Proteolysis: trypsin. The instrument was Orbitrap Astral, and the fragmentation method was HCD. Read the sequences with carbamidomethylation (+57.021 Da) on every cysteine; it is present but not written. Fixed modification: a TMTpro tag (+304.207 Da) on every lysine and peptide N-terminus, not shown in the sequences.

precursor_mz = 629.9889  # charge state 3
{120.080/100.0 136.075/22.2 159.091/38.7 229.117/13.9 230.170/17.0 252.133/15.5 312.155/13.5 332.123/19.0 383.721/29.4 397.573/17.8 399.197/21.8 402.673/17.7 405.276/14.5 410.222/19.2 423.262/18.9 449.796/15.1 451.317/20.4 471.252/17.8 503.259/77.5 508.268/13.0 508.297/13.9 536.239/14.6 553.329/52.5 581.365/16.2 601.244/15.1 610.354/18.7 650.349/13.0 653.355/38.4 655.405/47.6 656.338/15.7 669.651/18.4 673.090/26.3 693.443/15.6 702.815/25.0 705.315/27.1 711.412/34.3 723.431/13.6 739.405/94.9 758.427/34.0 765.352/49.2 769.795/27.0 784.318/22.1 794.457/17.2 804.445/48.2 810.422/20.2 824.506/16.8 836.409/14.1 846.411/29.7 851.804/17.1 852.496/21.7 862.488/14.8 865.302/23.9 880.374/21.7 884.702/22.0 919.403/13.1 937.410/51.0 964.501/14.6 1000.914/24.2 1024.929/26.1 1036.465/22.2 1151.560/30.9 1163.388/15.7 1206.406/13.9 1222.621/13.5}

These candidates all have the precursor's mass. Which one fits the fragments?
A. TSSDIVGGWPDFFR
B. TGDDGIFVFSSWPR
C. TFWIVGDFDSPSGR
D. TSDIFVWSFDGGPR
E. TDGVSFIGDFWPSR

Answer: C, TFWIVGDFDSPSGR.

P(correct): 99%
Annotated peaks:
* 120.08 = imm. F
* 739.41 = b3
* 503.26 = y5
* 553.33 = b2
* 937.41 = y9
* 765.35 = y7
* 159.09 = imm. W
* 711.41 = a3
* 1036.47 = y10
* 399.20 = y4-NH3
* 852.50 = b4
* 880.37 = y8
* 252.13 = y5++
* 919.40 = y9-H2O